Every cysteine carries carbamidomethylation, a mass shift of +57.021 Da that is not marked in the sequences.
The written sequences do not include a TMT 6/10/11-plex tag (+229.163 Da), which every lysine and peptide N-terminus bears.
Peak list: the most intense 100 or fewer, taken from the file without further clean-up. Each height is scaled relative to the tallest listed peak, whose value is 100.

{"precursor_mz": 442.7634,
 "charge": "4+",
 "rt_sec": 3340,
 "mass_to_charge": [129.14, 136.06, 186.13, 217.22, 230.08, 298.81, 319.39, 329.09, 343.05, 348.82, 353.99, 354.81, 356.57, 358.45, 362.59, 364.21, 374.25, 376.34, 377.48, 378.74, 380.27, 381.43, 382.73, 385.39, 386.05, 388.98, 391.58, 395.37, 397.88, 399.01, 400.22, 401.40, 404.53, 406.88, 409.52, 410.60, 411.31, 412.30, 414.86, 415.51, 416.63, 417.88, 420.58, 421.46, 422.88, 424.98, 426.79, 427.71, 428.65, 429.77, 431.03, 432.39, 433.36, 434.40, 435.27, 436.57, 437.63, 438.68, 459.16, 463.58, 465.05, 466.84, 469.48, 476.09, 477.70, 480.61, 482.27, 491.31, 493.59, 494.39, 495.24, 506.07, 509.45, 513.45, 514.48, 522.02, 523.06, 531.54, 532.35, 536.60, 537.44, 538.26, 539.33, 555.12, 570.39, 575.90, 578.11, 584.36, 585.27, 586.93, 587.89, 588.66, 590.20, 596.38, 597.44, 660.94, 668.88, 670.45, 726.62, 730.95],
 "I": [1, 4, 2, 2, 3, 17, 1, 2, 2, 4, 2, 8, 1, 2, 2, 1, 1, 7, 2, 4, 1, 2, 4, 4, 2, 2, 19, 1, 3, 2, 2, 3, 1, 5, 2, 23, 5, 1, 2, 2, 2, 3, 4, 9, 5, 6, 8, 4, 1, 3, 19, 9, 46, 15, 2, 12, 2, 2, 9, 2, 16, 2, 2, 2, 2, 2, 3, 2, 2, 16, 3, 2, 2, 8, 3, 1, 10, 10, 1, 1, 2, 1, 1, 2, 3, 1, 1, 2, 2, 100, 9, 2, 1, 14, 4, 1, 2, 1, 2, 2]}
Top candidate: KQSGGAGQYGK
Estimated confidence: firm
Modified residues: only the fixed ones
Chemical formula: C69[13C]12H133N18[15N]3O22
Theoretical neutral mass: 1767.0248 Da
Precursor mass error: -0.2 ppm
Matched intensity: 48%
Backbone bonds with an ion: 6 of 10
Protein match: Elongation factor G, mitochondrial (GFM1, Q96RP9)
Location: 541-551
Precursor neutral mass: 1767.024 Da
Interpreted peaks: 376.34 y1, 433.36 y2, 596.38 y3, 298.81 y3^2+, 391.58 y5^2+, 426.79 y6^2+, 459.16 b5^2+, 494.39 b6^2+, 523.06 b7^2+, 586.93 b8^2+, 136.06 imm. Y, 377.48 y1 isotope, 434.40 y2 isotope, 597.44 y3 isotope

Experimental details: The specimen is from Homo sapiens. The proteins had been digested by trypsin. Fragment spectra were generated by CID and measured on Orbitrap Fusion. Fragment tolerance: 0.5 m/z.